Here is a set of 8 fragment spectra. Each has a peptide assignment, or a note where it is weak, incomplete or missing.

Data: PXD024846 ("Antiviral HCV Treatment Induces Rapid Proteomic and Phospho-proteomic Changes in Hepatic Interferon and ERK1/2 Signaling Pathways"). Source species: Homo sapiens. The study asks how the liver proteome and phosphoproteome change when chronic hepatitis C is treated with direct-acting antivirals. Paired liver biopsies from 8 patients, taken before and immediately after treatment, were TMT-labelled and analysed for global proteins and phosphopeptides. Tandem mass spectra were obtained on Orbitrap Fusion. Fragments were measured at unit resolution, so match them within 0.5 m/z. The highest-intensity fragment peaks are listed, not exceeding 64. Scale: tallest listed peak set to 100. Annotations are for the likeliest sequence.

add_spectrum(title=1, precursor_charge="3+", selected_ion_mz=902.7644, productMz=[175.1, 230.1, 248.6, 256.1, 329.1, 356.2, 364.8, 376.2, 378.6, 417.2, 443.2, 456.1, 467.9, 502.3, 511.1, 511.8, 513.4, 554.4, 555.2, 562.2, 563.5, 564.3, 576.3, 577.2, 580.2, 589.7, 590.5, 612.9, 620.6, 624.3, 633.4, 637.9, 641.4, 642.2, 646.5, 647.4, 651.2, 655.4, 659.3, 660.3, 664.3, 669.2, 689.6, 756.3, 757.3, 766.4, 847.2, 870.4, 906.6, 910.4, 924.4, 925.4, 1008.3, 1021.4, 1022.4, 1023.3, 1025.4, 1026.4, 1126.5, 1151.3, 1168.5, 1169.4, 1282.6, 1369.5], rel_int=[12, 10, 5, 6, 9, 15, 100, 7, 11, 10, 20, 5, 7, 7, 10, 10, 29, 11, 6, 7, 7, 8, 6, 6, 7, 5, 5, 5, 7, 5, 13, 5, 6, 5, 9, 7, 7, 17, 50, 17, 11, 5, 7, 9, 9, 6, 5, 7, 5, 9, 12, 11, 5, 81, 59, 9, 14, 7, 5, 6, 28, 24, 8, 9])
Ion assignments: {"175.1": "y1", "329.1": "b1", "417.2": "y3", "443.2": "b2", "511.1": "y8^2", "513.4": "b8-H3PO4^2", "580.2": "y4", "641.4": "y10^2", "659.3": "b4-H3PO4", "660.3": "b4-H3PO4 M+1", "664.3": "b11-H3PO4^2", "756.3": "b5-H3PO4", "766.4": "y5", "910.4": "b7-H3PO4", "924.4": "y7", "1008.3": "b7", "1021.4": "y8", "1022.4": "y8 M+1", "1025.4": "b8-H3PO4", "1026.4": "b8-H3PO4 M+1", "1126.5": "b9-H3PO4", "1168.5": "y9", "1169.4": "y9 M+1"}
Rank 1: (tmt)-VNFS(ph)PPGDTNSLFPGTWYLER - confident

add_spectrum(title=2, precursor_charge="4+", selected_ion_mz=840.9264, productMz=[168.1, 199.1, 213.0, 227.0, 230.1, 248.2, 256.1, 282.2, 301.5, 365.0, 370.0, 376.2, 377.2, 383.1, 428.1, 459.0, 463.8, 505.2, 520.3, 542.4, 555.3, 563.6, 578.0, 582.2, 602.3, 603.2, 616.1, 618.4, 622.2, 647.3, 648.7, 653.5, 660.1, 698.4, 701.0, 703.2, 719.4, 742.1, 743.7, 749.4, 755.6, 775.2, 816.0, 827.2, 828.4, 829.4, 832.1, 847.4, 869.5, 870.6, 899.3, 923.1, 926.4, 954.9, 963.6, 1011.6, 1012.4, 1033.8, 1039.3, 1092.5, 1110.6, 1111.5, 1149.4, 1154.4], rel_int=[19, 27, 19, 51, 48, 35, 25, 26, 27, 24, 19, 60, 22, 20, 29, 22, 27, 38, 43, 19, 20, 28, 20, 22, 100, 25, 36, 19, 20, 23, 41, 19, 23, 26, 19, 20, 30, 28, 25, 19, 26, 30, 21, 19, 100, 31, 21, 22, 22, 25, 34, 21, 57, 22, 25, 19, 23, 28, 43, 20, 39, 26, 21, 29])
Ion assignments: none
Rank 1: no confident match

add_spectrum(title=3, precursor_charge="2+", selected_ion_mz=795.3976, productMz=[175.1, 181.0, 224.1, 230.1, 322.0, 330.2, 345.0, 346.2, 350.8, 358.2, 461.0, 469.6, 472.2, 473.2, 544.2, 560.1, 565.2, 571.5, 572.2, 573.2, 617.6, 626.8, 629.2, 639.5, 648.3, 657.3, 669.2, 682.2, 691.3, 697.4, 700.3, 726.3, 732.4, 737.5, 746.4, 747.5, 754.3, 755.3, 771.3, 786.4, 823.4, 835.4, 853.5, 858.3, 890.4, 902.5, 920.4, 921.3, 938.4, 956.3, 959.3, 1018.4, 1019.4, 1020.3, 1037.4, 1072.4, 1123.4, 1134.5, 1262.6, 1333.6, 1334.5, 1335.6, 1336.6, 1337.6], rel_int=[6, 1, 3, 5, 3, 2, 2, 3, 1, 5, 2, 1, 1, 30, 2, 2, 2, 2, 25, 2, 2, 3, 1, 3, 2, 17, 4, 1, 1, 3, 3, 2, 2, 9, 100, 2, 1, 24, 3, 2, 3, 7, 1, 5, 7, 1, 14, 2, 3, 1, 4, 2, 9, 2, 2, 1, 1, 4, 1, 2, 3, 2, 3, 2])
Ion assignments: {"175.1": "y1", "330.2": "a1", "358.2": "b1", "473.2": "b2 or y4", "544.2": "a3", "572.2": "b3", "573.2": "b3 M+1", "657.3": "y6", "669.2": "b4", "726.3": "y7-H3PO4", "746.4": "p-H3PO4^2", "786.4": "p-H2O^2", "823.4": "y8-H3PO4", "835.4": "b6-H3PO4", "920.4": "y9-H3PO4", "921.3": "y9-H3PO4 M+1", "1018.4": "y9", "1019.4": "y10-H3PO4 or b8-H3PO4", "1134.5": "y11-H3PO4"}
Rank 1: (tmt)-QDVPPS(ph)PSQVAR - probable; else (tmt)-QDVPPSPS(ph)QVAR - unlikely
Too few site-determining ions to place the modification firmly.

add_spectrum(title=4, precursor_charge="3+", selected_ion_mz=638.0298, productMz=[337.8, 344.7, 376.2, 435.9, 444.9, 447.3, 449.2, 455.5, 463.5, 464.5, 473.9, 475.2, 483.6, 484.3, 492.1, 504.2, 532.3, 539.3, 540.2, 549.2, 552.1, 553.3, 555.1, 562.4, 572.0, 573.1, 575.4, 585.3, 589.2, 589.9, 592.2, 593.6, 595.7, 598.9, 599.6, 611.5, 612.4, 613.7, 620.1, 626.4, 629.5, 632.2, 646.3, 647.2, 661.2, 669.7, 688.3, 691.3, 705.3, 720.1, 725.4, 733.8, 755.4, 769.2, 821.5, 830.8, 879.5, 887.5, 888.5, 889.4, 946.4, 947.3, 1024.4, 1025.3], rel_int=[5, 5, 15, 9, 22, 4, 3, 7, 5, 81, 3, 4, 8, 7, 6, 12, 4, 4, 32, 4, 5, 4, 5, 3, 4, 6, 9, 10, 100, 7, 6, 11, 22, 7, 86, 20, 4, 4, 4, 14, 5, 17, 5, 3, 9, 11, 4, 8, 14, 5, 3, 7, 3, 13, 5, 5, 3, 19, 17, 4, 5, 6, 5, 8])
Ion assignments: {"376.2": "y1", "464.5": "b5-H3PO4^2", "504.2": "b5-H2O^2", "575.4": "y3-NH3", "592.2": "y3", "611.5": "b7^2", "632.2": "p-H2O^3", "661.2": "b8^2", "691.3": "y4", "769.2": "b10^2", "887.5": "y6", "1025.3": "b5"}
Rank 1: (tmt)-SK(tmt)PSS(ph)PVVSEK(tmt) - likely; else (tmt)-SK(tmt)PS(ph)SPVVSEK(tmt) - unlikely
Too few site-determining ions to place the modification firmly.

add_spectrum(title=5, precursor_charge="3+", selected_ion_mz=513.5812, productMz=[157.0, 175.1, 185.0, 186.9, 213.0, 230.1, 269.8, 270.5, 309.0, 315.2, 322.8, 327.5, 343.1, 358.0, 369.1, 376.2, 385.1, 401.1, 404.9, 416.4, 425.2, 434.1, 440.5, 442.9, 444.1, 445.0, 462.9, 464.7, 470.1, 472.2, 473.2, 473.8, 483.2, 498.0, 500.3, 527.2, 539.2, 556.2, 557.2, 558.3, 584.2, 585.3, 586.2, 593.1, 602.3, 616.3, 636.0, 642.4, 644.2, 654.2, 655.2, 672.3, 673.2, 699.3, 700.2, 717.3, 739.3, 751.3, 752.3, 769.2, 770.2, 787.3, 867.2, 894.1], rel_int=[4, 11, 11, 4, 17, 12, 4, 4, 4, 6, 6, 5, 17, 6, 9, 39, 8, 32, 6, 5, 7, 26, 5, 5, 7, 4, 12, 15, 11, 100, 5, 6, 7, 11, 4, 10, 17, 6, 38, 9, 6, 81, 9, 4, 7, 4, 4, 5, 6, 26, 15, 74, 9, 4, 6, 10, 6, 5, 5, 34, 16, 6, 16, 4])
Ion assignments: {"157.0": "y1-H2O", "175.1": "y1", "315.2": "a1", "343.1": "b1", "376.2": "b5-H2O^2", "401.1": "y3", "444.1": "a2", "470.1": "y4-H3PO4", "472.2": "b2", "473.2": "b2 M+1", "557.2": "a3 or y5-H3PO4", "585.3": "b3", "586.2": "b3 M+1", "644.2": "a4", "654.2": "b4-H2O", "672.3": "b4", "673.2": "b4 M+1", "867.2": "y7"}
Rank 1: (tmt)-LEISPDSS(ph)PER - likely; else (tmt)-LEISPDS(ph)SPER - unlikely
Too few site-determining ions to place the modification firmly.

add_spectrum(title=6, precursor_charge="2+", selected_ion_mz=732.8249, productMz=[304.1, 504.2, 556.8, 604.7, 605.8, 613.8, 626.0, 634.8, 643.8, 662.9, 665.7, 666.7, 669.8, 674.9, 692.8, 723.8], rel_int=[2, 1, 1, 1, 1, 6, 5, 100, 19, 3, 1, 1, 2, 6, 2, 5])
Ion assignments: none
Rank 1: none found

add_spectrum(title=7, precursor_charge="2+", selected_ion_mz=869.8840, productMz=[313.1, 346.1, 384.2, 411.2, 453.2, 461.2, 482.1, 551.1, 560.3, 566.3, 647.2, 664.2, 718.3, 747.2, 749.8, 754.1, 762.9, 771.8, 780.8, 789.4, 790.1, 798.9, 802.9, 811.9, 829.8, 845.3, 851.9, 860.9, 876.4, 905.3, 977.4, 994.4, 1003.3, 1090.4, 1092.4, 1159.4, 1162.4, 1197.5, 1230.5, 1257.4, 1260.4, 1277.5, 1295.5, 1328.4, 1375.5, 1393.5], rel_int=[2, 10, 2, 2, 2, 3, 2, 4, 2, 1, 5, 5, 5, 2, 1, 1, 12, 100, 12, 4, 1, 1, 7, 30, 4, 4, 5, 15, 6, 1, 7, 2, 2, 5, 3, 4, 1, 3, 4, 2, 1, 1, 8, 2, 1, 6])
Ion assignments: {"346.1": "y3", "384.2": "b2-H3PO4", "411.2": "b1", "461.2": "y4", "482.1": "b2", "551.1": "b3-H3PO4", "560.3": "y5", "647.2": "y6", "664.2": "b4-H3PO4", "718.3": "y7", "789.4": "y8", "845.3": "b5-H2O", "860.9": "p-H2O^2", "876.4": "y9", "977.4": "y10", "994.4": "b8-H3PO4", "1003.3": "b7-H2O", "1090.4": "y11", "1092.4": "b8", "1159.4": "y12-H3PO4", "1230.5": "y13-H3PO4", "1295.5": "b11-H3PO4", "1375.5": "b11-H2O", "1393.5": "b11"}
Rank 1: (tmt)-T(ph)AS(ph)LTSAASVDGNR - confident

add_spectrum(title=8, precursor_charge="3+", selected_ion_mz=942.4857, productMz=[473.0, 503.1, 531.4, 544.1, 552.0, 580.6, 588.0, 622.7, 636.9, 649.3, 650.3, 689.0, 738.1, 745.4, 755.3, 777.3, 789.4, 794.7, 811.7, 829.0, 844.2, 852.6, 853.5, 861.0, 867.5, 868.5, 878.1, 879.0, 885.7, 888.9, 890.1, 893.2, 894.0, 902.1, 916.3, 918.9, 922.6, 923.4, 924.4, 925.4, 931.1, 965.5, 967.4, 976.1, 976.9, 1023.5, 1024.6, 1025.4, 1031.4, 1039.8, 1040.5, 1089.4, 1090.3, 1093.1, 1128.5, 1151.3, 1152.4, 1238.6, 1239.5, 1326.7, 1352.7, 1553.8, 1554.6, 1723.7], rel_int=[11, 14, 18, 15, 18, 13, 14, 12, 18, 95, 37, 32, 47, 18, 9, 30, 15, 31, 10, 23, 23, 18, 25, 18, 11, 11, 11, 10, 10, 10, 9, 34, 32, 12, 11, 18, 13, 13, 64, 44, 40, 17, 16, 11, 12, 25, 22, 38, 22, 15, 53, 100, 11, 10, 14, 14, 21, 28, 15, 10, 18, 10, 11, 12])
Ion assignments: {"531.4": "b9-H3PO4^2", "544.1": "b4-H3PO4", "552.0": "b8^2", "588.0": "b10-H3PO4^2", "636.9": "b10^2", "649.3": "y5", "650.3": "y5 M+1", "689.0": "b12-H3PO4^2", "738.1": "b12^2", "745.4": "b13-H3PO4^2", "777.3": "y6 or y13^2", "789.4": "b14-H3PO4^2", "794.7": "b13^2", "829.0": "b14-H2O^2", "867.5": "b7-H3PO4", "902.1": "b15^2", "924.4": "y7", "925.4": "y7 M+1", "931.1": "y16^2", "965.5": "b7", "976.1": "b17-H3PO4^2", "1023.5": "y8", "1025.4": "b17^2", "1040.5": "b18-H3PO4^2", "1089.4": "b18^2", "1128.5": "b19-H2O^2 or y20^2", "1238.6": "y10", "1239.5": "y10 M+1", "1553.8": "y13", "1554.6": "y13 M+1", "1723.7": "y15"}
Rank 1: (tmt)-SSS(ph)APLIHGLSDLSQVFQPYTLR - possible; else (tmt)-SS(ph)SAPLIHGLSDLSQVFQPYTLR - unlikely; else (tmt)-S(ph)SSAPLIHGLSDLSQVFQPYTLR - unlikely
Too few site-determining ions to place the modification firmly.